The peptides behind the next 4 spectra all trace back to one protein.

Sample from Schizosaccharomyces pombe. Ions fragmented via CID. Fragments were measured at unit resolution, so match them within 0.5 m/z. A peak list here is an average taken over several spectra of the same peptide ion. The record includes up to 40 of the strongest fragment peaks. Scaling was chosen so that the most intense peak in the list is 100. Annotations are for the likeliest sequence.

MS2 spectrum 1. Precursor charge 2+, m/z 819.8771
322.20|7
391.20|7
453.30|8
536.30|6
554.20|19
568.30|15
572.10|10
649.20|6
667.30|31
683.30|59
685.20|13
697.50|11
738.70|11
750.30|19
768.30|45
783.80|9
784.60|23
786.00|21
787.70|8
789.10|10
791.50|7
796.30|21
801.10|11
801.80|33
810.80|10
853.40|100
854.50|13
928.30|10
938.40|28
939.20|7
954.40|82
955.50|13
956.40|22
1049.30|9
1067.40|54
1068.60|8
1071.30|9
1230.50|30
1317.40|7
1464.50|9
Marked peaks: {"853.40": "y7", "954.40": "y8", "683.30": "y5", "1067.40": "y9", "768.30": "b7-18", "667.30": "b6-18", "1230.50": "y10", "938.40": "b9-18", "956.40": "b9", "796.30": "y6", "554.20": "b5-18", "568.30": "y4", "685.20": "b6", "854.50": "y7 13C", "955.50": "y8 13C", "697.50": "y11^2", "810.80": "p-18^2", "572.10": "b5", "1071.30": "b10", "1049.30": "y9-18", "1464.50": "b13", "1068.60": "y9 13C", "453.30": "y3", "322.20": "y2", "391.20": "b4-18", "1317.40": "b12"}
Plausible peptides:
  SGTYYLTGIDDMFR, 99%

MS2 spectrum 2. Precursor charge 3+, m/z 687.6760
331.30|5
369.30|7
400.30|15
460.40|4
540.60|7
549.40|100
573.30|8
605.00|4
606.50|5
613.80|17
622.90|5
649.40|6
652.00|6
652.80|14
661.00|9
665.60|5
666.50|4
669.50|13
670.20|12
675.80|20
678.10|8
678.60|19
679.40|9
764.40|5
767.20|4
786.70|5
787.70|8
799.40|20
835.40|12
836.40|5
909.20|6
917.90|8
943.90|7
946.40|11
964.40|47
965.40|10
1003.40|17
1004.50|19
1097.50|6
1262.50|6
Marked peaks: {"549.40": "y10^2", "964.40": "b9", "799.40": "y7", "675.80": "y13-18^2", "613.80": "y11^2", "400.30": "y7^2", "835.40": "b8", "946.40": "b9-18", "965.40": "b9 13C", "917.90": "y17^2", "573.30": "y5", "943.90": "b18^2", "1262.50": "b12", "1097.50": "y10", "649.40": "y12^2", "764.40": "b7", "331.30": "y3", "622.90": "b12-18^2"}
Plausible peptides:
  LLYTDSAAEPSNPELEGVR, 99%

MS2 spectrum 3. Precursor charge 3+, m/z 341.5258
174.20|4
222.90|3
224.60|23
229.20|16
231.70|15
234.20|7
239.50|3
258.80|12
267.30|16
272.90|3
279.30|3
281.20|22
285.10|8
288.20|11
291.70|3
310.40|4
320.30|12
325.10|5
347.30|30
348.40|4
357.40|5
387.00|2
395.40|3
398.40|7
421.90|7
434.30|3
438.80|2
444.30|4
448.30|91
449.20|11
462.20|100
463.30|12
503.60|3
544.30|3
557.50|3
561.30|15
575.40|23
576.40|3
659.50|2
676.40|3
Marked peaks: {"462.20": "y4", "448.30": "b3", "347.30": "y3", "224.60": "b3^2", "575.40": "y5", "281.20": "b4^2", "231.70": "y4^2", "561.30": "b4", "463.30": "y4 13C", "320.30": "b2", "288.20": "y5^2", "449.20": "b3 13C", "234.20": "y2", "444.30": "y4-18", "174.20": "y3^2", "544.30": "b4-17", "576.40": "y5 13C", "676.40": "b5", "395.40": "b6^2", "438.80": "b7^2"}
Plausible peptides:
  RYQIDISK, 99%

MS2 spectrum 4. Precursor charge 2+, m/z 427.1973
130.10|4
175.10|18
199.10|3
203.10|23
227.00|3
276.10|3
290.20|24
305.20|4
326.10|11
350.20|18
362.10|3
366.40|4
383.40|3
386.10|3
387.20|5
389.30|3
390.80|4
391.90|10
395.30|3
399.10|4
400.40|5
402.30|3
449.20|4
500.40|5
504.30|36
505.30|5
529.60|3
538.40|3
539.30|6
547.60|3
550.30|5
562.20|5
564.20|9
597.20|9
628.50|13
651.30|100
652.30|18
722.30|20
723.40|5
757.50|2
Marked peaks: {"651.30": "y5", "504.30": "y4", "290.20": "y2", "203.10": "b2", "722.30": "y6", "652.30": "y5 13C", "175.10": "y1 or a2", "350.20": "b3", "326.10": "y5^2", "564.20": "b5", "387.20": "y3-18", "723.40": "y6 13C", "505.30": "y4 13C", "449.20": "b4"}
Plausible peptides:
  MAFVDDR, 99%

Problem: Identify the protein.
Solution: Hydroxymethylglutaryl-CoA synthase (hcs1, P54874).

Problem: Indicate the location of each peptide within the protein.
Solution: MAFVDDR (47-53), RYQIDISK (70-77), LLYTDSAAEPSNPELEGVR (264-282), SGTYYLTGIDDMFR (427-440).

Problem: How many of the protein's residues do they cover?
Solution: Of 447 residues, they cover 48 (11%).